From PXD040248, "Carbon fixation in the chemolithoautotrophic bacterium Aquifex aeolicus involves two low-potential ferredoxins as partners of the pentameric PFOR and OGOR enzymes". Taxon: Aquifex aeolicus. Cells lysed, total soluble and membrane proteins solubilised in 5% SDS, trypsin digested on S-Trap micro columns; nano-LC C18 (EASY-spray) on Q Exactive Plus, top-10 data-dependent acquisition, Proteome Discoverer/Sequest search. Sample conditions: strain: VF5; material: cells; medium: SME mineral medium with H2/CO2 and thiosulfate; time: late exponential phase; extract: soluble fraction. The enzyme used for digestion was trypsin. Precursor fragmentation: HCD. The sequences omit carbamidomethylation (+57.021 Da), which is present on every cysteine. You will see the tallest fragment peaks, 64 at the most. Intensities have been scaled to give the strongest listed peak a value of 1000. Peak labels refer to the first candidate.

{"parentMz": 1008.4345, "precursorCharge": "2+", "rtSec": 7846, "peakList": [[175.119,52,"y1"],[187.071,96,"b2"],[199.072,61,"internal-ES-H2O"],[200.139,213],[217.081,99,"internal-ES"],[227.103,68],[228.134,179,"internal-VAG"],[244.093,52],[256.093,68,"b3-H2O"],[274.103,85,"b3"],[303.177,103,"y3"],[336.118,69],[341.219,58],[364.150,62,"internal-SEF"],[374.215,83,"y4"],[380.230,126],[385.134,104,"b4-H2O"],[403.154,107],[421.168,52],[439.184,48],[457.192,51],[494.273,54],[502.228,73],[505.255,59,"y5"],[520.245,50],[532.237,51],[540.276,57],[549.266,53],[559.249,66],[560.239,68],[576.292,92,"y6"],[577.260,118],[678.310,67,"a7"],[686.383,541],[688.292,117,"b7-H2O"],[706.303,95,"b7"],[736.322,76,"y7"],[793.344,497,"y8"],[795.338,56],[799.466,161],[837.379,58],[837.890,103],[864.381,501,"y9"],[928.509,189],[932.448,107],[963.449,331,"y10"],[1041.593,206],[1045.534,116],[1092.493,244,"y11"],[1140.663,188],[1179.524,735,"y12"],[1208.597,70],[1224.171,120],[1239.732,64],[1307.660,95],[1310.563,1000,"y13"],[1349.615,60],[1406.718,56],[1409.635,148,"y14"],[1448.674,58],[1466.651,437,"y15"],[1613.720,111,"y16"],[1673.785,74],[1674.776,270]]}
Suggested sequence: GESEFGVMSEVAGCAMAGAR, probability 99%
Share of listed intensity explained: 58%; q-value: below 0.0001; Species: Aquifex aeolicus; Neutral mass: 2014.854 Da
Likely co-fragmented peptide: GYDQLPPGKNPPEDIYVVIEIPQGSAVK, 3+, precursor 1008.53. Ions: b3 336.118, b5 577.260, y7 686.383, y8 799.466, y9 928.509, y10 1041.593, y11 1140.663, y12 1239.732